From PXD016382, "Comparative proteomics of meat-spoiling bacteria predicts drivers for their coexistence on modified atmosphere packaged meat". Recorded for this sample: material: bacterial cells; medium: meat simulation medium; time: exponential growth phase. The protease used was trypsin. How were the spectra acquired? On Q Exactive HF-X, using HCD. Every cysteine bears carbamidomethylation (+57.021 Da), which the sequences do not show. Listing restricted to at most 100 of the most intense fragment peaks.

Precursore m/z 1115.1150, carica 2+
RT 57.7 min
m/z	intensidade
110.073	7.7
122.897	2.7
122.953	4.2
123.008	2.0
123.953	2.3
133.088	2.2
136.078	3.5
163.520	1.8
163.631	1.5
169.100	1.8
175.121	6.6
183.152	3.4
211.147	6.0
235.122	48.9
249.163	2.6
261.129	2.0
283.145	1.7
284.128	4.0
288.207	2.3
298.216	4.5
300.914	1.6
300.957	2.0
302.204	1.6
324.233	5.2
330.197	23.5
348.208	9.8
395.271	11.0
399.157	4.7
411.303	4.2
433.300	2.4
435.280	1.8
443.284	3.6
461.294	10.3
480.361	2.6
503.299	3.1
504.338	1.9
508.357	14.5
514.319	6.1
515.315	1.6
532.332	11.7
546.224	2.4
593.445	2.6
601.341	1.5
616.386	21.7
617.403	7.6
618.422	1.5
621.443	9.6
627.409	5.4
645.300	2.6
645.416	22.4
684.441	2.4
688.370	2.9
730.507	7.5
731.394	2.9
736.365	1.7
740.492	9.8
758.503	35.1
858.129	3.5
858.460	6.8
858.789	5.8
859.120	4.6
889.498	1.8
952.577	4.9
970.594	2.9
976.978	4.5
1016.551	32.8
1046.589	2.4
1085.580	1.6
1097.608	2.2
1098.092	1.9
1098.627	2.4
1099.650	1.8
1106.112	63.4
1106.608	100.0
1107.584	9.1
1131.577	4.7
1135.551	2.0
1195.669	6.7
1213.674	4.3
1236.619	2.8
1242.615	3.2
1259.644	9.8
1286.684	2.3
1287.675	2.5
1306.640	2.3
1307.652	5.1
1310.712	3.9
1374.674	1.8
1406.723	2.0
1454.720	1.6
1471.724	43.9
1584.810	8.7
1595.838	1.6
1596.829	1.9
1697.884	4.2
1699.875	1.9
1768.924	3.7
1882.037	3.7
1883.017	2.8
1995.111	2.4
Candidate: HPIIALLPDQN(deam)GVEDLGGTLR
Match confidence: 0.99
Modifications: deamidation on N11
Formula: C98H161N27O32
Error: +15.9 ppm
Bonds covered: 15 of 20
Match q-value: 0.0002
From protein: CTP synthase (pyrG, A0A1D2JY35)
Position in protein: 412-432
Neutral mass: 2228.215 Da
Assignments: y1 (175.121) | y2 (288.207) | y5 (503.299) | y6 (616.386) | y10 (1016.551) | y11 (1131.577) | y12 (1259.644) | y13 (1374.674) | y14 (1471.724) | y14²⁺ (736.365) | y15 (1584.810) | y16 (1697.884) | y17 (1768.924) | y19 (1995.111) | y20²⁺ (1046.589) | b2 (235.122) | b3 (348.208) | b4 (461.294) | b5 (532.332) | b6 (645.416) | b7 (758.503) | b9 (970.594) | b11 (1213.674) | y12-NH3 (1242.615) | b3-H2O (330.197) | b4-H2O (443.284) | b5-H2O (514.319) | b6-H2O (627.409) | b7-H2O (740.492) | b9-H2O (952.577) | b11-H2O (1195.669) | b15-H2O (1595.838) | a4 (433.300) | a5 (504.338) | a7 (730.507) | p-H2O²⁺ (1106.112) | p-NH3²⁺ (1106.608) | internal PI-CO (183.152) | internal PI (211.147) | internal IIA (298.216) | internal PII (324.233) | internal PIIA (395.271) | internal IIAL (411.303) | internal PIIAL (508.357) | internal PIIALL (621.443) | imm. H (110.073) | b15-H2O 13C (1596.829)